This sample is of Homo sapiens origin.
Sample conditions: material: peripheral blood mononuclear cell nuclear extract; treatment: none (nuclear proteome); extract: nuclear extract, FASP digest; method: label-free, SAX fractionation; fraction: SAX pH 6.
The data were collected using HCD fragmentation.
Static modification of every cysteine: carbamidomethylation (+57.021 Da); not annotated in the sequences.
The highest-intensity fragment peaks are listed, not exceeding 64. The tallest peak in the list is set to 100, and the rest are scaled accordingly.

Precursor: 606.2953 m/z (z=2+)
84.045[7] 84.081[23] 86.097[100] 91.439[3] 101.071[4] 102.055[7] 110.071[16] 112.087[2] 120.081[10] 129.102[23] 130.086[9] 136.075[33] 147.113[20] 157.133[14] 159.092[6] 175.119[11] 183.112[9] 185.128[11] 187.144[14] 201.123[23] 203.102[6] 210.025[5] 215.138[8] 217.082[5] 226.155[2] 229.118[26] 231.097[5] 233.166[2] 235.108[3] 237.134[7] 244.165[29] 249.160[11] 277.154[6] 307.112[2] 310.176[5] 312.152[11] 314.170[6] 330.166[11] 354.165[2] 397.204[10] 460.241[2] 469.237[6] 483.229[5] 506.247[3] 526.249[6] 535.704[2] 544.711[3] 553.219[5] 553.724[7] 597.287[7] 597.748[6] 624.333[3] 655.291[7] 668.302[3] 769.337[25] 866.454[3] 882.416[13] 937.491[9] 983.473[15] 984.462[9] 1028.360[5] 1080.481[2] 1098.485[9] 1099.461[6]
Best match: LDTLNEESYK - very strong, 99%
Matched intensity: 64%
Source protein: 14-3-3 protein beta/alpha (YWHAB, P31946)
Residues: 205-214
Measured neutral mass: 1210.576 Da
Residues whose order the peaks leave open: none
Assignments:
- imm. E-H2O, 84.045
- imm. K-NH3, 84.081
- imm. L/I, 86.097
- imm. E, 102.055
- y1-H2O, 129.102
- y1-NH3, 130.086
- imm. Y, 136.075
- y1, 147.113
- TL-CO internal, 187.144
- a2, 201.123
- TL internal, 215.138
- DT internal, 217.082
- b2, 229.118
- y2, 310.176
- b3-H2O, 312.152
- b3, 330.166
- y3, 397.204
- y8-H2O++, 483.229
- y4, 526.249
- p-H2O++, 597.287
- y5, 655.291
- y6, 769.337
- y7, 882.416
- y8, 983.473
- y9-H2O, 1080.481
- y9, 1098.485